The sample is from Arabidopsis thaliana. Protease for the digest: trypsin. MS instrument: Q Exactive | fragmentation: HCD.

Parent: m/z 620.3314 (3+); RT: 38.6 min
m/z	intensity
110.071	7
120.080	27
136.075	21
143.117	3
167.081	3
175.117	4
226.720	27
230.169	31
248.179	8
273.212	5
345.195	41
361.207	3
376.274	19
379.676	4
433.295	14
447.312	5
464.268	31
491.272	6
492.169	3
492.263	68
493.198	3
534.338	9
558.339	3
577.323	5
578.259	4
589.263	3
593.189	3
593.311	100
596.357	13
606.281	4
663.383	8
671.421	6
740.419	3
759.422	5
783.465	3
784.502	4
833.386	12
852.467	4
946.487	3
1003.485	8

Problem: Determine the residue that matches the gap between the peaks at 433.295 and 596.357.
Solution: Subtraction gives 163.062, which matches the residue mass of tyrosine (Y) (163.063).

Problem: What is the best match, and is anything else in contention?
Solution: [TMT6plex]-MC[Carbamidomethyl]GPTGIGFLYGK[TMT6plex]
Certainty: firm
Next best: none

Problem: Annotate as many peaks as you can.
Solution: 376.27 (y1+), 433.30 (y2+), 596.36 (y3+), 361.21 (b1+), 578.26 (b3+), 833.39 (b6+), 1003.49 (b8+), 120.08 (imm(F)), 136.08 (imm(Y)), 230.17 (cleaved tag)

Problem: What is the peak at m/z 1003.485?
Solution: m/z 1003.485 is assigned as b8+, that is, the first 8 residues (MCGPTGIG), charge 1+.